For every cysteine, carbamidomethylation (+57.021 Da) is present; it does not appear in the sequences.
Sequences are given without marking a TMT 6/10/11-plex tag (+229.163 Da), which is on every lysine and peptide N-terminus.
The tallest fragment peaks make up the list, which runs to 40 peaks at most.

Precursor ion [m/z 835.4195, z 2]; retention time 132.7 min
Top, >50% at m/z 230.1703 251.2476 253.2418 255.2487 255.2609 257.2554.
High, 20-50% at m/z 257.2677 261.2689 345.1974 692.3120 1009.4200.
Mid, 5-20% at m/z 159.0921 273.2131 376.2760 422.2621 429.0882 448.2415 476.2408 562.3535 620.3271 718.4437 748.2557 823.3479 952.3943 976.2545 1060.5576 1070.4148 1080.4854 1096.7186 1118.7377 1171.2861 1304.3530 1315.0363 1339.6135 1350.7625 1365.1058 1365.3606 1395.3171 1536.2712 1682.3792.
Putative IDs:
* DMTDMEGVWK	99%
Formula: C67[13C]8H118N14[15N]2O22S2
Error: -0.8 ppm
Explained intensity: 28%
Residues whose order the peaks leave open: T3-D4
Fragment ions: intact tag 230.1703, b4 692.3120, b1 345.1974, b7 1009.4200, y1 376.2760, y2 562.3535, y4 718.4437, immonium W 159.0921, b6 952.3943, b2 476.2408, b5 823.3479, a2 448.2415

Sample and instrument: Species of origin: Cyprinodon variegatus. Experimental condition: run type: fraction series; material: liver; sex: male; TMT mix: 5 ethinyl estradiol 100 ng/L pools and 5 solvent control (DMSO) pools; time: 7 days exposure. The proteins were cleaved with trypsin. Data were collected on LTQ Orbitrap Elite.